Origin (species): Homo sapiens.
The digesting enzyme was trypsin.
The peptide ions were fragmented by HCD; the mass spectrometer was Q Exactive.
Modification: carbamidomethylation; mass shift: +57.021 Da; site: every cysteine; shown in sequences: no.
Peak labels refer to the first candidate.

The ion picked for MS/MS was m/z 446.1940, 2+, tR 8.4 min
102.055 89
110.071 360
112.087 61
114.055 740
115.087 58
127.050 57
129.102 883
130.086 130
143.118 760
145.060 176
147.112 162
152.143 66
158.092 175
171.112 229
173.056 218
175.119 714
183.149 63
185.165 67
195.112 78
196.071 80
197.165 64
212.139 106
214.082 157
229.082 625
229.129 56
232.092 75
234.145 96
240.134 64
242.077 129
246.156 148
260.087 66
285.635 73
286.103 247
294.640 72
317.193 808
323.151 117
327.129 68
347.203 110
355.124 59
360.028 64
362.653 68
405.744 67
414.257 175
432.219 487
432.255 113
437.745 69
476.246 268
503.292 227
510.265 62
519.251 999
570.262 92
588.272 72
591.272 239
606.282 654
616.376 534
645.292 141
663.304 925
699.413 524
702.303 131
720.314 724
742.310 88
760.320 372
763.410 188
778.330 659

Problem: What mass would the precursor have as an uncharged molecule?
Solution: Applying (m/z − 1.00728) × 2 yields 890.373 Da.

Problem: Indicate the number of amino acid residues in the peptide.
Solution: It contains 9 residues.

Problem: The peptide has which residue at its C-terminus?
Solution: Arginine [R].

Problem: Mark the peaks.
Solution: 519.25 (y5); 663.30 (y7); 317.19 (y3); 114.06 (b1); 175.12 (y1); 778.33 (y8); 606.28 (y6); 229.08 (b2); 432.22 (y4); 760.32 (y8-H2O); 286.10 (b3); 173.06 (internal DG); 145.06 (internal GS); 158.09 (y1-NH3); 214.08 (internal GSS-H2O); 246.16 (y2); 645.29 (y7-H2O); 242.08 (internal DGS-H2O); 323.15 (y7-H2O++); 232.09 (internal GSS); 294.64 (y6-H2O++); 588.27 (y6-H2O); 260.09 (internal DGS); 112.09 (Imm-R-NH3); 355.12 (b4-H2O); 127.05 (internal GS-H2O); 229.13 (y2-NH3)

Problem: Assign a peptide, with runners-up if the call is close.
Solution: (+42.01)-ADGSSDAAR (0.99)
Probable co-eluting peptide: KM(+15.99)LAAVSR/2 at m/z 446.26, with 432.26 (y4); 503.29 (y5); 616.38 (y6); 763.41 (y7)